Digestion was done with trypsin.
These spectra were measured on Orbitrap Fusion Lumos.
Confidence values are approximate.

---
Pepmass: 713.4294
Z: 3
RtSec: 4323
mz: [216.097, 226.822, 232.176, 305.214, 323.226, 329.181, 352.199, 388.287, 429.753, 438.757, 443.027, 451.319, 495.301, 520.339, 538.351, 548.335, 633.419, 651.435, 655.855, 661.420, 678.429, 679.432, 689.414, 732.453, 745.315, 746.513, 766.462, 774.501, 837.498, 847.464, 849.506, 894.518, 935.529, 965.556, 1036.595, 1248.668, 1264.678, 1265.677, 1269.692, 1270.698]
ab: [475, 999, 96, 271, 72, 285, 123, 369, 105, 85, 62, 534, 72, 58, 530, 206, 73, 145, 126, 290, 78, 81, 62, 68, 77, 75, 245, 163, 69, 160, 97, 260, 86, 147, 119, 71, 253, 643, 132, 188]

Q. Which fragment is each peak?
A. y1 = 451.319, y2 = 538.351, b2 = 216.097, internal IDK(tmtpro) = 661.420, b3 = 329.181, cleaved tag = 305.214, y6 = 894.518, y4 = 766.462, internal LIDK(tmtpro) = 774.501, y7 = 965.556, y3 = 651.435, y8 = 1036.595, y6-H2O²⁺ = 438.757, y3-H2O = 633.419, b6²⁺ = 495.301, y5 = 837.498, internal DK(tmtpro)IA = 732.453, y2-H2O = 520.339

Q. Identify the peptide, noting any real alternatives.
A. SQLIDK(tmtpro)IAAGADISK(tmtpro) [99%]